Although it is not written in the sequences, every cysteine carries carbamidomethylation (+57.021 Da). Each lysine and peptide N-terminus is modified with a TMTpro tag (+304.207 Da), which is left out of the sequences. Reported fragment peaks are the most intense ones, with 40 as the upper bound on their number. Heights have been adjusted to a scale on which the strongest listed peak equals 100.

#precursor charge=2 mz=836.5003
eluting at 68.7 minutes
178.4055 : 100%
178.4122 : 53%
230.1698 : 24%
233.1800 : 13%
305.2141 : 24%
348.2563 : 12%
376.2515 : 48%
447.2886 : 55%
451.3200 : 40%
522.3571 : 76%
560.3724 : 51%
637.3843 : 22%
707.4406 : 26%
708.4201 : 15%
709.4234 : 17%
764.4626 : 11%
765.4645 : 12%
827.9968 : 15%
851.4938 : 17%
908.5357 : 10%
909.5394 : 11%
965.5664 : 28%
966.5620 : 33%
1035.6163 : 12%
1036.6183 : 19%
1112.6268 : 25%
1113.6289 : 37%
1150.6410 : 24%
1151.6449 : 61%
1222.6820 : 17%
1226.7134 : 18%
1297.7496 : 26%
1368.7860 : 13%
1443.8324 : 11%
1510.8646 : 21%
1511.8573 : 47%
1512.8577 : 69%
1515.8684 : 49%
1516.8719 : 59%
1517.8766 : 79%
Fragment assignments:
m/z 451.32: y1 +K
m/z 522.36: y2 +A
m/z 637.38: y3 +D
m/z 708.42: y4 +A
m/z 908.54: y6 +SL
m/z 965.57: y7 +G
m/z 1112.63: y8 +F
m/z 376.25: b1 +A
m/z 447.29: b2 +A
m/z 560.37: b3 +L
m/z 707.44: b4 +F
m/z 764.46: b5 +G
m/z 851.49: b6 +S
m/z 1035.62: b8 +LA
m/z 1150.64: b9 +D
m/z 348.26: a1
m/z 305.21: tag ion
m/z 909.54: y6 13C
m/z 966.56: y7 13C
Interpretation: AALFGSLADAK
Estimated confidence: confident, 99%
Alternatives: none close
Modifications: only the fixed ones; Precursor mass error: +0.5 ppm; Share of listed intensity explained: 42%; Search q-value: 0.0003; Protein: Ubiquitin conjugation factor E4 A (UBE4A, Q14139); Location: 16-26; Protein's organism: Homo sapiens; Observed mass: 1670.986 Da; Termini: one end was not made by the enzyme

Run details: Source species: Homo sapiens. Sample details: strain: HCT116; material: cell lysate; extract: soluble fraction after 48-58 °C heat gradient; multiplexed treatments: water control, O-acetyl-ADP-ribose, ADP-ribose, nicotinamide, NAD, AMP (1 mM each). The proteins had been digested by trypsin. Fragment spectra were generated by HCD and measured on Orbitrap Fusion Lumos.